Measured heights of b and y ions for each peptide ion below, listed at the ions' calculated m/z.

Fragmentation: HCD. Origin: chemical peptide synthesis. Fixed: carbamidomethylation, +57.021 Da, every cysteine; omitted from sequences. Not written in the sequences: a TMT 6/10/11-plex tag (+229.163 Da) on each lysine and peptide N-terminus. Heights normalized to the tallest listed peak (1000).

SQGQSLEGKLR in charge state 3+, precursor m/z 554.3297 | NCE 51
> x 175.119; I 1000; ion y1
> x 288.203; I 150; ion y2
> x 317.202; I 540; ion b1
> x 351.745; I 140; ion y4++
> x 445.261; I 580; ion b2
> x 472.808; I 20; ion y6++
> x 502.282; I 640; ion b3
> x 516.324; I 100; ion y7++
> x 608.864; I 20; ion y9++
> x 630.341; I 560; ion b4
> x 645.461; I 20; ion y3
> x 672.893; I 20; ion y10++
> x 702.482; I 150; ion y4
> x 717.373; I 360; ion b5
> x 830.457; I 70; ion b6
> x 831.525; I 90; ion y5
> x 944.609; I 60; ion y6
> x 959.500; I 80; ion b7
> x 1016.521; I 60; ion b8
> x 1031.641; I 110; ion y7
> x 1216.721; I 80; ion y9

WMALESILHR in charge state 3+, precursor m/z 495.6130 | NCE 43
> x 175.119; I 750; ion y1
> x 312.178; I 170; ion y2
> x 416.250; I 460; ion b1
> x 425.262; I 420; ion y3
> x 538.346; I 140; ion y4
> x 547.290; I 790; ion b2
> x 618.327; I 1000; ion b3
> x 625.378; I 350; ion y5
> x 731.411; I 190; ion b4
> x 754.421; I 200; ion y6
> x 860.454; I 70; ion b5
> x 947.486; I 70; ion b6

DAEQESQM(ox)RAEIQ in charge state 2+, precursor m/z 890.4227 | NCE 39
> x 147.076; I 340; ion y1
> x 260.160; I 170; ion y2
> x 345.197; I 1000; ion b1
> x 416.234; I 420; ion b2
> x 545.277; I 790; ion b3
> x 616.341; I 210; ion y5
> x 673.335; I 540; ion b4
> x 760.846; I 50; ion b11++
> x 802.378; I 590; ion b5
> x 889.410; I 320; ion b6
> x 1017.469; I 240; ion b7

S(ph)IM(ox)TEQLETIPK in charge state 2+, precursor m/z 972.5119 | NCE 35
> x 376.276; I 90; ion y1
> x 397.169; I 70; ion b1
> x 473.328; I 1000; ion y2
> x 586.413; I 70; ion y3
> x 657.288; I 20; ion b3
> x 687.460; I 60; ion y4
> x 816.503; I 50; ion y5
> x 929.587; I 40; ion y6
> x 1015.437; I 20; ion b6
> x 1057.646; I 20; ion y7
> x 1186.688; I 30; ion y8
> x 1287.736; I 20; ion y9

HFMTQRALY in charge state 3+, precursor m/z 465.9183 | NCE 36
> x 182.081; I 190; ion y1
> x 184.118; I 70; ion b1++
> x 257.652; I 50; ion b2++
> x 367.229; I 1000; ion b1
> x 514.298; I 440; ion b2
> x 515.776; I 250; ion b6++
> x 522.303; I 80; ion y4
> x 551.295; I 80; ion b7++
> x 645.338; I 60; ion b3
> x 650.362; I 140; ion y5
> x 746.386; I 40; ion b4
> x 751.410; I 500; ion y6
> x 874.444; I 40; ion b5
> x 882.450; I 150; ion y7
> x 1030.545; I 30; ion b6

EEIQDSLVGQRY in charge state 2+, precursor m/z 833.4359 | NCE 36
> x 182.081; I 20; ion y1
> x 338.182; I 60; ion y2
> x 359.213; I 340; ion b1
> x 466.241; I 60; ion y3
> x 488.255; I 640; ion b2
> x 523.262; I 140; ion y4
> x 601.339; I 310; ion b3
> x 622.331; I 80; ion y5
> x 729.398; I 210; ion b4
> x 735.415; I 60; ion y6
> x 742.899; I 110; ion b11++
> x 822.447; I 1000; ion y7
> x 844.425; I 770; ion b5
> x 931.457; I 470; ion b6
> x 937.474; I 120; ion y8
> x 1044.541; I 280; ion b7
> x 1065.532; I 160; ion y9
> x 1143.609; I 150; ion b8
> x 1178.616; I 160; ion y10
> x 1200.631; I 60; ion b9
> x 1307.659; I 140; ion y11
> x 1328.690; I 50; ion b10

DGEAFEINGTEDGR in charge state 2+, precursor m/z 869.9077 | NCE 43
> x 175.119; I 170; ion y1
> x 232.140; I 1000; ion y2
> x 345.197; I 250; ion b1
> x 347.167; I 120; ion y3
> x 402.219; I 90; ion b2
> x 476.210; I 20; ion y4
> x 531.261; I 400; ion b3
> x 577.258; I 20; ion y5
> x 602.298; I 340; ion b4
> x 634.279; I 70; ion y6
> x 748.322; I 50; ion y7
> x 749.367; I 250; ion b5
> x 878.409; I 330; ion b6
> x 990.449; I 30; ion y9
> x 991.493; I 40; ion b7
> x 1105.536; I 20; ion b8
> x 1137.517; I 20; ion y10
> x 1208.554; I 40; ion y11
> x 1394.618; I 70; ion y13

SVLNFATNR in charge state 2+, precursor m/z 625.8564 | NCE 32
> x 175.119; I 560; ion y1
> x 289.162; I 80; ion y2
> x 317.202; I 410; ion b1
> x 390.210; I 80; ion y3
> x 416.271; I 470; ion b2
> x 461.247; I 110; ion y4
> x 529.355; I 420; ion b3
> x 608.315; I 260; ion y5
> x 643.398; I 1000; ion b4
> x 722.358; I 300; ion y6
> x 790.466; I 530; ion b5
> x 835.442; I 440; ion y7
> x 861.503; I 540; ion b6
> x 934.510; I 370; ion y8
> x 962.551; I 240; ion b7
> x 1076.594; I 290; ion b8

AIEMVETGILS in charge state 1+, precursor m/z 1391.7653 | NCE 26
> x 301.207; I 20; ion b1
> x 414.291; I 80; ion b2
> x 543.334; I 130; ion b3
> x 674.374; I 190; ion b4
> x 773.443; I 420; ion b5
> x 902.485; I 470; ion b6
> x 1003.533; I 370; ion b7
> x 1060.555; I 430; ion b8
> x 1173.639; I 1000; ion b9
> x 1286.723; I 680; ion b10

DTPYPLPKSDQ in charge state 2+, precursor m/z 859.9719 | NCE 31
> x 345.197; I 400; ion b1
> x 446.245; I 560; ion b2
> x 507.295; I 40; ion y7++
> x 685.908; I 200; ion b8++
> x 706.361; I 360; ion b4
> x 729.424; I 80; ion b9++
> x 786.937; I 1000; ion b10++
> x 803.446; I 680; ion y5
> x 916.498; I 280; ion b6
> x 1013.583; I 400; ion y7
> x 1176.646; I 40; ion y8
> x 1273.699; I 200; ion y9
> x 1374.747; I 80; ion y10

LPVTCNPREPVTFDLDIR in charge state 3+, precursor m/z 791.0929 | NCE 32
> x 175.119; I 88; ion y1
> x 288.203; I 1000; ion y2
> x 343.254; I 353; ion b1
> x 516.314; I 147; ion y4
> x 584.329; I 29; ion b8++
> x 648.850; I 59; ion b9++
> x 914.497; I 29; ion b6
> x 928.482; I 147; ion b14++
> x 1015.012; I 206; ion y17++
> x 1042.538; I 412; ion b16++
> x 1075.578; I 29; ion y9

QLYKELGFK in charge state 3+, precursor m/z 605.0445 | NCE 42
> x 120.081; I 40; ion F immonium
> x 358.229; I 1000; ion b1
> x 376.276; I 470; ion y1
> x 471.313; I 380; ion b2
> x 496.321; I 100; ion b4++
> x 523.344; I 140; ion y2
> x 560.842; I 300; ion b5++
> x 580.366; I 500; ion y3
> x 590.379; I 100; ion y6++
> x 617.384; I 90; ion b6++
> x 634.376; I 190; ion b3
> x 645.895; I 90; ion b7++
> x 671.910; I 140; ion y7++
> x 693.450; I 290; ion y4
> x 719.429; I 50; ion b8++
> x 728.452; I 200; ion y8++
> x 822.492; I 180; ion y5
> x 1120.677; I 20; ion b5
> x 1179.750; I 20; ion y6
> x 1290.782; I 10; ion b7
> x 1342.813; I 10; ion y7

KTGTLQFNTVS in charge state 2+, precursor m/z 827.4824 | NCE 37
> x 205.118; I 20; ion y2
> x 480.318; I 270; ion b5++
> x 544.347; I 1000; ion b6++
> x 587.428; I 110; ion b1
> x 617.882; I 300; ion b7++
> x 674.903; I 500; ion b8++
> x 688.476; I 30; ion b2
> x 725.427; I 80; ion b9++
> x 745.497; I 30; ion b3
> x 846.545; I 90; ion b4
> x 959.629; I 100; ion b5
> x 1087.688; I 120; ion b6
> x 1234.756; I 20; ion b7
> x 1348.799; I 20; ion b8

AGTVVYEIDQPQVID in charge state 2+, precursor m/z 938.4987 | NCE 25
> x 247.129; I 30; ion y2
> x 301.207; I 20; ion b1
> x 346.197; I 30; ion y3
> x 459.276; I 20; ion b3
> x 558.345; I 110; ion b4
> x 571.309; I 550; ion y5
> x 657.413; I 320; ion b5
> x 699.367; I 20; ion y6
> x 820.477; I 180; ion b6
> x 949.519; I 340; ion b7
> x 1062.603; I 260; ion b8
> x 1177.630; I 230; ion b9
> x 1305.689; I 1000; ion b10
> x 1530.800; I 30; ion b12